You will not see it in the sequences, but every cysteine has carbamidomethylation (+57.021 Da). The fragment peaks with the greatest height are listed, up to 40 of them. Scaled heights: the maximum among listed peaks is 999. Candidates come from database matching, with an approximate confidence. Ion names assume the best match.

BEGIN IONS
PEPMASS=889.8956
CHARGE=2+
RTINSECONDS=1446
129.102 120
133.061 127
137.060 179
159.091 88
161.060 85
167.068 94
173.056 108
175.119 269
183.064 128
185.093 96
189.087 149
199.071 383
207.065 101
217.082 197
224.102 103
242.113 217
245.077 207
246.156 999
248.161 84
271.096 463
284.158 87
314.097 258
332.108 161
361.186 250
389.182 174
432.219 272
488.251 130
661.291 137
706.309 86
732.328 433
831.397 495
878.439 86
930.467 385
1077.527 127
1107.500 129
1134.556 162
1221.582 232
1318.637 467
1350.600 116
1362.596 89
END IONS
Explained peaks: 175.119 y1 +R, 246.156 y2 +A, 361.186 y3 +D, 432.219 y4 +A, 661.291 y6 +ND, 732.328 y7 +A, 831.397 y8 +V, 930.467 y9 +V, 1077.527 y10 +F, 1134.556 y11 +G, 1221.582 y12 +S, 1318.637 y13 +P, 217.082 b2 +DT, 332.108 b3 +D, 199.071 b2-H2O, 314.097 b3-H2O, 189.087 a2, 185.093 PS internal, 224.102 PSG-H2O internal, 242.113 PSG internal, 245.077 DE internal, 389.182 PSGF internal, 488.251 PSGFV internal
Plausible peptides:
1) DTDEPSGFVVANDADAR | 99%
Monoisotopic mass: 1777.7755 Da; Error: +0.7 ppm; Share of listed intensity explained: 74%; Cleavages seen: 14 of 16; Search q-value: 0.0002; Protein match: Multisite-specific tRNA:(cytosine-C(5))-methyltransferase (NCL1, P38205); Taxon: Saccharomyces cerevisiae

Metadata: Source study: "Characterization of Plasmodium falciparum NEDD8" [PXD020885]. The analysed material came from Saccharomyces cerevisiae. Sample conditions: strain: BY4741; material: anti-HA immunoprecipitate of cell lysate; genotype: rub1 deletion expressing HA-tagged P. falciparum NEDD8; treatment: anti-HA immunoprecipitation; medium: YPD; extract: in-gel tryptic digest. The digesting enzyme was trypsin. Tandem mass spectra were obtained on Q Exactive HF by means of HCD fragmentation.